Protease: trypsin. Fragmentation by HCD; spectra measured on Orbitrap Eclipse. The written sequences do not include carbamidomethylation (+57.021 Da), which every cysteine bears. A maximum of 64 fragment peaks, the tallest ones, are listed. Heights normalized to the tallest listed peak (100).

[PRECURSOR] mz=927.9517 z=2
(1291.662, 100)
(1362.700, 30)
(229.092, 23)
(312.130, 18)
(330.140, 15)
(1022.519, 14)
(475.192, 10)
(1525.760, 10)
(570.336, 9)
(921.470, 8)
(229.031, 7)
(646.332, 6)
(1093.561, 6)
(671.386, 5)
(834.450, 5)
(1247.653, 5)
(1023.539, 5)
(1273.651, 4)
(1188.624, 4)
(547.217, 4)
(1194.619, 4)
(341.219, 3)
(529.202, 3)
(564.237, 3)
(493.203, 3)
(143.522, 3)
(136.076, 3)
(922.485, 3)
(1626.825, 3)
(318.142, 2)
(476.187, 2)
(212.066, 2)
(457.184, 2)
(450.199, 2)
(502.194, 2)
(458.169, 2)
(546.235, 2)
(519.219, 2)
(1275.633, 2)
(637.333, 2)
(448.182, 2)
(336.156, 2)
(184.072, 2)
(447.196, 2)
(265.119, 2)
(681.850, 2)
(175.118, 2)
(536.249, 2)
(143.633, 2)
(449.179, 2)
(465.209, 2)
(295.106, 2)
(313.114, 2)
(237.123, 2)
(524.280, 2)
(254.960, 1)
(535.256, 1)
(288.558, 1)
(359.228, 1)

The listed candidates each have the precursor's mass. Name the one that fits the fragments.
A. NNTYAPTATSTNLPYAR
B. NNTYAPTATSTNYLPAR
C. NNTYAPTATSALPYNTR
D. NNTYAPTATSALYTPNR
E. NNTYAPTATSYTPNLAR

Candidate E. Matched b and y ions stand at 16 for A, 16 for B, 16 for C, 16 for D and 18 for E.

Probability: 0.99
Interpreted peaks:
- 1291.662: y12
- 1362.700: y13
- 229.092: b2
- 312.130: b3-H2O
- 330.140: b3
- 1022.519: y9
- 475.192: b4-H2O
- 1525.760: y14
- 570.336: y5
- 921.470: y8
- 646.332: y12^2
- 1093.561: y10
- 671.386: y6
- 834.450: y7
- 1273.651: y12-H2O
- 547.217: b5-NH3
- 1194.619: y11
- 564.237: b5
- 493.203: b4
- 136.076: Y immonium
- 1626.825: y15
- 318.142: TYA-H2O internal
- 476.187: b4-NH3
- 212.066: b2-NH3
- 450.199: NTYA internal
- 546.235: b5-H2O
- 637.333: y12-H2O^2
- 336.156: TYA internal
- 265.119: TY internal
- 681.850: y13^2
- 175.118: y1
- 536.249: a5
- 465.209: a4
- 313.114: b3-NH3
- 237.123: TY-CO internal